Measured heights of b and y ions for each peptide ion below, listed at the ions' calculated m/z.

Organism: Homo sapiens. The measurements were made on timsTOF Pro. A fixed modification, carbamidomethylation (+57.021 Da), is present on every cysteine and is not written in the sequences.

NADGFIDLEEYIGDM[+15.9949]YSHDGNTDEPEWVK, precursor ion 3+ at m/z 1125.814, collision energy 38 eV
301.114 <46> (b3); 505.204 <73> (b5);
618.288 <42> (b6); 658.356 <47> (y5);
713.815 <97> (y12++); 733.315 <78> (b7);
787.398 <69> (y6); 846.399 <32> (b8);
902.425 <63> (y7); 975.442 <54> (b9);
998.405 <41> (y17++); 1003.473 <39> (y8);
1054.947 <69> (y18++); 1104.484 <51> (b10);
1174.537 <51> (y10); 1295.022 <100> (b23++);
1379.577 <47> (y23++); 1436.119 <52> (y24++);
1595.677 <58> (y27++)

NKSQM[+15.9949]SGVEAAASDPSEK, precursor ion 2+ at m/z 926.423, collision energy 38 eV
605.271 <91> (b5); 692.303 <81> (b6);
749.325 <66> (b7); 804.373 <97> (y8);
1048.473 <53> (b10); 1103.521 <100> (y11);
1160.543 <78> (y12); 1277.579 <67> (b13)

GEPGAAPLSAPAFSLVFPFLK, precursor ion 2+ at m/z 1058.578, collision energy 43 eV
412.183 <100> (b5); 483.220 <58> (b6);
580.273 <89> (b7); 651.386 <81> (y5);
693.357 <39> (b8); 780.389 <59> (b9);
851.426 <36> (b10); 1336.766 <38> (y12)